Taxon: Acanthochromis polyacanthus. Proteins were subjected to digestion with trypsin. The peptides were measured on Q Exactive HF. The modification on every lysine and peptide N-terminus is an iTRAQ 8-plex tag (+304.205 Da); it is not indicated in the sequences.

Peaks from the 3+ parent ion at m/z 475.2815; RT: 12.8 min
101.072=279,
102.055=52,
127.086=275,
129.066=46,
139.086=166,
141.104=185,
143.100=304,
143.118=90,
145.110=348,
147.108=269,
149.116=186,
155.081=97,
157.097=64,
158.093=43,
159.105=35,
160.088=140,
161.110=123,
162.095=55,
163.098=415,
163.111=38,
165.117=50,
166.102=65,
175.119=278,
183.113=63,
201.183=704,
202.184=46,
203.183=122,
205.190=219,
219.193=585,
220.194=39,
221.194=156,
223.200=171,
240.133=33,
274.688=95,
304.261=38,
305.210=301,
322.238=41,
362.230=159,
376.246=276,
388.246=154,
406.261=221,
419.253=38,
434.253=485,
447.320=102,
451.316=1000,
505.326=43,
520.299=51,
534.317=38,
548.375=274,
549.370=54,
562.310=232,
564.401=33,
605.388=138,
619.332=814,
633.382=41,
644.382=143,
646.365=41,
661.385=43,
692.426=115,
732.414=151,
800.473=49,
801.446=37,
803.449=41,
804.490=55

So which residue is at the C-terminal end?
K, lysine.

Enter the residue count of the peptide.
8 residues in total.

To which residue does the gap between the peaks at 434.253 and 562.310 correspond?
A difference of 128.057 is observed; it matches glutamine (Q), residue mass 128.059.

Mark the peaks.
451.316 -> y1 +K, 274.688 -> y2^2+ +P, 605.388 -> y3 +G, 692.426 -> y4 +S, 434.253 -> b1 +E, 562.310 -> b2 +Q, 619.332 -> b3 +G, 732.414 -> b4 +L, 406.261 -> a1, 534.317 -> a2, 101.072 -> immonium Q, 102.055 -> immonium E, 305.210 -> tag ion

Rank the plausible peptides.
EQGLSGPK - almost certain, 99%

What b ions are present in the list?
b1, b2, b3 and b4.

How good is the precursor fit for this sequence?
Using the theoretical m/z of 475.2837, one obtains an error of -4.6 ppm.

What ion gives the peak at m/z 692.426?
The ion y4 accounts for m/z 692.426: the last 4 residues (SGPK), charge 1+.

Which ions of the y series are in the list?
y1, y2, y3 and y4.